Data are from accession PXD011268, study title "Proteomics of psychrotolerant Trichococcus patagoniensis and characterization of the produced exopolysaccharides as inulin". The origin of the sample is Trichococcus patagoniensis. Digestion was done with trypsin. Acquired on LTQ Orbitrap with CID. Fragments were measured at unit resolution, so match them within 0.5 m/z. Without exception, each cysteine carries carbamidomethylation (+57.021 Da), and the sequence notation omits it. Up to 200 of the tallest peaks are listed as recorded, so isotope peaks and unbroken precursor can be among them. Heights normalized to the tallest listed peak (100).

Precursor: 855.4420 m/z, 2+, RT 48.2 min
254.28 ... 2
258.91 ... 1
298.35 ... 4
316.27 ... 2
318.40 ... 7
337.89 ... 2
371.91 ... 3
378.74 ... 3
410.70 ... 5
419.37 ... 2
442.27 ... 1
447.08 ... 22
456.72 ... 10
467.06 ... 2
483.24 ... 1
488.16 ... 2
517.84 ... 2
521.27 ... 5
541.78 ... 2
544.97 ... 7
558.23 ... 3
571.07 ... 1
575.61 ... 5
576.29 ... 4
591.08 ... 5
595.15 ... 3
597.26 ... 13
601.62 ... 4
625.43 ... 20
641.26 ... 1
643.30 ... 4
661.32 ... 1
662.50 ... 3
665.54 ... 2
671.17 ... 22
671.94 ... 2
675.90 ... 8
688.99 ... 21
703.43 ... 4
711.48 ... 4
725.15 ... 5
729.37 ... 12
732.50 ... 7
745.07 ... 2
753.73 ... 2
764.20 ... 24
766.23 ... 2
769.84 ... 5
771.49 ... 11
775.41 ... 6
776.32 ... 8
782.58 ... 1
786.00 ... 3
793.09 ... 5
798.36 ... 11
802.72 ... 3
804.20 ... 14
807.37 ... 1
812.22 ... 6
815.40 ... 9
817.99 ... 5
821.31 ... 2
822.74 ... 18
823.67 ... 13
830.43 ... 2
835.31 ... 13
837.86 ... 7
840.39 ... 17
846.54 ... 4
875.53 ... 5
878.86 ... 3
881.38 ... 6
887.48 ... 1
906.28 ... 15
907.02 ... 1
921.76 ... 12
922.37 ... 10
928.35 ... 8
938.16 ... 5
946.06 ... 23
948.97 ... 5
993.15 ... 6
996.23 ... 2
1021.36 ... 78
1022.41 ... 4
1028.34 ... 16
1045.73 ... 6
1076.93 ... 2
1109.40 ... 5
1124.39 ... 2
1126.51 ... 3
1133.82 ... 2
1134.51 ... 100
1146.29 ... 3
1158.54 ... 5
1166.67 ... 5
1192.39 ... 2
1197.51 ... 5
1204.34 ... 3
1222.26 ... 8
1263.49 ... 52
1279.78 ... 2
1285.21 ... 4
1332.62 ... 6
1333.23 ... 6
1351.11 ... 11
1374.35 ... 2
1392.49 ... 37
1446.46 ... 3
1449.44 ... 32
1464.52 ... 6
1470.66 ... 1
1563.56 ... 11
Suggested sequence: M(ox)LGEEIDAAYLELVK
Certainty: 0.99
Modified residues: oxidation on M1 | Mass error: +5.9 ppm | Matched intensity: 53% | Bonds covered: 12 of 14 | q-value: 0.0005 | Species: Trichococcus patagoniensis | Precursor neutral mass: 1708.869 Da
What each peak is: b4 (447.08), y4 (488.16), b6-H2O (671.17), b6 (688.99), y13++ (725.15), y6 (764.20), b7-H2O (786.00), b7 (804.20), y7 (835.31), y8 (906.28), b9-H2O (928.35), b9 (946.06), y9 (1021.36), y9 isotope (1022.41), b10 (1109.40), y10 (1134.51), b11-H2O (1204.34), b11 (1222.26), y11 (1263.49), y12 (1392.49), b13-H2O (1446.46), y13 (1449.44), b13 (1464.52), b14 (1563.56)